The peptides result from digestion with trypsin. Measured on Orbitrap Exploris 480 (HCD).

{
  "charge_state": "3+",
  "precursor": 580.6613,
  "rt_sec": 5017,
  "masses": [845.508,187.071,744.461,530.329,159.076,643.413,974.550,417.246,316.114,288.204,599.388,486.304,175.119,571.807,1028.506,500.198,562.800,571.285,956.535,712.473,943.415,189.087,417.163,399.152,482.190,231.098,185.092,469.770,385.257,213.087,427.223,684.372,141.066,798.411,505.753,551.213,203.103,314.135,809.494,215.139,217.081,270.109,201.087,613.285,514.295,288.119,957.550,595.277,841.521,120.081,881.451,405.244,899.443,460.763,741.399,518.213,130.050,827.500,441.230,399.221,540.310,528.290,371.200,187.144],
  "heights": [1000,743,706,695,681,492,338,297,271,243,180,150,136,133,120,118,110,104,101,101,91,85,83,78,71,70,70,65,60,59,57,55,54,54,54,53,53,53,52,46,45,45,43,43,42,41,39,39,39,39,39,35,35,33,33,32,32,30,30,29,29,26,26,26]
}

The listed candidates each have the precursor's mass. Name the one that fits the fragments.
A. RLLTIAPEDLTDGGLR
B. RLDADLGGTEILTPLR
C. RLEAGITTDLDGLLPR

B: RLDADLGGTEILTPLR. In terms of matched b and y ions, the counts are 2 for A, 12 for B and 2 for C.

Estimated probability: 99%
Ion assignments: 175.119 [y1]; 288.204 [y2]; 371.200 [b7++]; 385.257 [y3]; 441.230 [b9-H2O++]; 486.304 [y4]; 505.753 [b10-H2O++]; 571.285 [b5]; 599.388 [y5]; 684.372 [b6]; 712.473 [y6]; 798.411 [b8]; 841.521 [y7]; 881.451 [b9-H2O]; 1028.506 [b10]
Likely interfering peptide: DAETTLLELR [z=2] - 187.071 [b2]; 316.114 [b3]; 417.163 [b4]; 417.246 [y3]; 518.213 [b5]; 530.329 [y4]; 643.413 [y5]; 744.461 [y6]; 845.508 [y7]; 974.550 [y8]